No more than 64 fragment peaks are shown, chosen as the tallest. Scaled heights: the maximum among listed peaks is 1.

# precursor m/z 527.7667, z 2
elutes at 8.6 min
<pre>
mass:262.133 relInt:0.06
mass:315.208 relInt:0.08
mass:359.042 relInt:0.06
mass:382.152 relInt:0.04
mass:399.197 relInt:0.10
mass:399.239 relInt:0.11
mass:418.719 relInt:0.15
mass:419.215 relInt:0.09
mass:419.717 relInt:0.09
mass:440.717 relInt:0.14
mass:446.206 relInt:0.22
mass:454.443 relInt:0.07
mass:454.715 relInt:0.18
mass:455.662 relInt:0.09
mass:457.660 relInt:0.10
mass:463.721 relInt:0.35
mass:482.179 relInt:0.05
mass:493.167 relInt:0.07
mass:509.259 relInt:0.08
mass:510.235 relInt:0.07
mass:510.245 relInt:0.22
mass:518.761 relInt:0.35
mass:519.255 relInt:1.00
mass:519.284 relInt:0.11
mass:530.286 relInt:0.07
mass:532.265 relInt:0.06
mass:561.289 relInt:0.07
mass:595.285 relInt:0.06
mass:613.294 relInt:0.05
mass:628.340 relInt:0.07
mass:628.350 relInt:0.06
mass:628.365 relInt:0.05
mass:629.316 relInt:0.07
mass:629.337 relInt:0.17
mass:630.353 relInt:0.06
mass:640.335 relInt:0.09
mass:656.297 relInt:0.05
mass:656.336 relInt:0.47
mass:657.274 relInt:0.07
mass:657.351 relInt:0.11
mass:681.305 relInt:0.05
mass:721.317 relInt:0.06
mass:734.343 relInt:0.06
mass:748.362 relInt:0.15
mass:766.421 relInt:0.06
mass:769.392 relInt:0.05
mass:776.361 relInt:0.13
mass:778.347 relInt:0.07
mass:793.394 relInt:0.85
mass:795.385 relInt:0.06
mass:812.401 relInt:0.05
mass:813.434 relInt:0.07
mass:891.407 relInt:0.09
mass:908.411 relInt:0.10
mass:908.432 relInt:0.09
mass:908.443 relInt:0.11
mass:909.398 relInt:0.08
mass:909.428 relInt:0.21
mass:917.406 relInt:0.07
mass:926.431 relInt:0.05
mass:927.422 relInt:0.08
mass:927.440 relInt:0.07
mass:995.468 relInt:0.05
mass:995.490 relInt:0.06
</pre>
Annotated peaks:
* 399.20 = y3
* 656.30 = y5
* 769.39 = y6
* 399.24 = b3
* 656.34 = b5
* 793.39 = b6
* 908.43 = b7
* 454.72 = b7++
* 510.24 = y4-NH3
* 440.72 = y7-H2O++
* 776.36 = b6-NH3
* 891.41 = b7-NH3
* 446.21 = b7-NH3++
* 628.34 = a5
* 518.76 = p-H2O++
* 519.26 = p-NH3++
Proposed peptide: REIEQHDK - highly likely, 85%
Modifications: none
Chemical formula: C43H71N15O16
Theoretical neutral mass: 1053.5203 Da
Precursor mass error: -1.4 ppm
Residues whose order the peaks leave open: R1-E2, E4-Q5

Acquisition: Sampled organism(s): Candidatus Lokiarchaeum ossiferum. Digestion was done with trypsin. Instrument = timsTOF HT.